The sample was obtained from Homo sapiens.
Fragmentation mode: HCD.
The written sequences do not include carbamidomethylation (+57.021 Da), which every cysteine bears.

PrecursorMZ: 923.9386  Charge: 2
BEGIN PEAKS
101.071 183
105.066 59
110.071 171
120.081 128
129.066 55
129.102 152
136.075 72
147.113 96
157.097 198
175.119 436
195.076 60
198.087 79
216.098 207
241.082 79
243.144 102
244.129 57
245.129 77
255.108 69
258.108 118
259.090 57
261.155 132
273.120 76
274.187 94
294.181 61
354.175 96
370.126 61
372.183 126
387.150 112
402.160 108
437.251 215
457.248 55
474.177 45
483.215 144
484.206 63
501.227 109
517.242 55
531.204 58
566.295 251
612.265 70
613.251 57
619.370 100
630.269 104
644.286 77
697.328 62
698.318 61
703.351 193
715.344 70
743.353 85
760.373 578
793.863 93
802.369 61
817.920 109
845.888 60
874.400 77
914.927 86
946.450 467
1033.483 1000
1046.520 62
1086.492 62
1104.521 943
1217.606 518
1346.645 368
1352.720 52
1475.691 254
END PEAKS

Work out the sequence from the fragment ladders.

The precursor at m/z 923.9386, charge 2+, has a neutral mass of 1845.863 Da.

y series, reading in from the C-terminus, initial value water plus a proton (19.018):
y1 175.119: +156.101 = R
y2 274.187: +99.068 = V
y3 437.251: +163.064 = Y
y4 566.295: +129.044 = E
y5 703.351: +137.056 = H
y6 760.373: +57.022 = G
y7 946.450: +186.077 = W
y8 1033.483: +87.033 = S
y9 1104.521: +71.038 = A
y10 1217.606: +113.085 = L/I
y11 1346.645: +129.039 = E
y12 1475.691: +129.046 = E
Final y -> MH+: 371.18 = a gap of unknown composition

b ions, from the N-terminus, starting at a proton (1.007):
b ion 157.097: +156.090 = tentatively R, or G + V, order unknown
b ion 244.129: +87.032 = S
b ion 372.183: +128.054 = Q
b ion 501.227: +129.044 = E
b ion 630.269: +129.042 = E
b ion 743.353: +113.084 = L/I

Together the steps give {156.090}SQEELASWGHEYVR, with each open stretch written as its mass. L = Leu or Ile.

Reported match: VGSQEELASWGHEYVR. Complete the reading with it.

Gap 156.090 -> VG (156.090)
Total: 1845.865 Da calculated, 1845.863 Da from the precursor.

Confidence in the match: 0.99
Assignments: Q immonium (101.071) | H immonium (110.071) | a2 (129.102) | Y immonium (136.075) | b2 (157.097) | y1 (175.119) | int(SQ-H2O) (198.087) | int(SQ) (216.098) | int(EE-H2O) (241.082) | b3 (244.129) | int(GSQ-H2O) (255.108) | int(QE) (258.108) | int(EE) (259.090) | int(GSQ) (273.120) | y2 (274.187) | b4-H2O (354.175) | b4 (372.183) | int(QEE) (387.150) | int(GSQE) (402.160) | y3 (437.251) | b5-H2O (483.215) | b5-NH3 (484.206) | b5 (501.227) | y8^2 (517.242) | y4 (566.295) | b6-H2O (612.265) | b6-NH3 (613.251) | b6 (630.269) | y5 (703.351) | b7 (743.353) | y6 (760.373) | y13-NH3^2 (793.863) | y13^2 (802.369) | y14^2 (845.888) | y15^2 (874.400) | precursor-H2O^2 (914.927) | y7 (946.450) | y8 (1033.483) | y9 (1104.521) | y10 (1217.606) | y11 (1346.645) | y12 (1475.691)